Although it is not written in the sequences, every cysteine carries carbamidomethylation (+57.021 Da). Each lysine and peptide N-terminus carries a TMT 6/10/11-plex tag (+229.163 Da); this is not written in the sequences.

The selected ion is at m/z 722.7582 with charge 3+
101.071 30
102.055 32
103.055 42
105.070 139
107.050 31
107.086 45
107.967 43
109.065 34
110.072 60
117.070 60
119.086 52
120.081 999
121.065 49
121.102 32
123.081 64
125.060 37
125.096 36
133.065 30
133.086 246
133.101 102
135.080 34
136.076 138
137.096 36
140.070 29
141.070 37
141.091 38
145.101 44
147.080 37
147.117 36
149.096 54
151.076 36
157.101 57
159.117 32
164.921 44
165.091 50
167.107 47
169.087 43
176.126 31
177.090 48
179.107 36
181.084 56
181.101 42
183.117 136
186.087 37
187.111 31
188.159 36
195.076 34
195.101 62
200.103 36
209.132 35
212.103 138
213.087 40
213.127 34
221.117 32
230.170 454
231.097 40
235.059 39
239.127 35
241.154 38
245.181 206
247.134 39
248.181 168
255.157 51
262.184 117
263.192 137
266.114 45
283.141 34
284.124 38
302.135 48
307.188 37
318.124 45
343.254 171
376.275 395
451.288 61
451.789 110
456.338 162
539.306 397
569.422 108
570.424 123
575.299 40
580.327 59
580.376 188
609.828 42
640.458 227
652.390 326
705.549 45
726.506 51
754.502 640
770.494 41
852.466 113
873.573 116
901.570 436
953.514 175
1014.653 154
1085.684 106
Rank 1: ILLANFLAQTEALM(diox)K
Chance of being right: 90%
Modified residues: dioxidation on M14 | Molecular formula: C93[13C]8H170N20[15N]2O27S | Mass error: -0.4 ppm | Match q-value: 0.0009 | Order not shown by the fragments: E11-A12
Matched peaks: 101.071: imm(Q), 102.055: imm(E), 120.081: imm(F), 186.087: internal AN, 200.103: internal AQ, 213.087: internal TE-H2O, 230.170: cleaved tag, 231.097: internal TE, 284.124: internal TEA-H2O, 302.135: internal TEA, 343.254: b1, 376.275: y1, 456.338: b2, 539.306: y2, 569.422: b3, 640.458: b4, 652.390: y3, 726.506: a5, 754.502: b5, 852.466: y5, 873.573: a6, 901.570: b6, 953.514: y6, 1014.653: b7, 1085.684: b8

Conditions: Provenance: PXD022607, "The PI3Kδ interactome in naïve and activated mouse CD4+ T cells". The sample was prepared from Mus musculus. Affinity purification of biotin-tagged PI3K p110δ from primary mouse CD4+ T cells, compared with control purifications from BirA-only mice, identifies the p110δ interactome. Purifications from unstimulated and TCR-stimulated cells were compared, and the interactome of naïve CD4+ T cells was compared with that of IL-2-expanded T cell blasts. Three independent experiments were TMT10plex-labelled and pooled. The proteins were cleaved with trypsin. Fragmentation by HCD; spectra measured on Q Exactive Plus.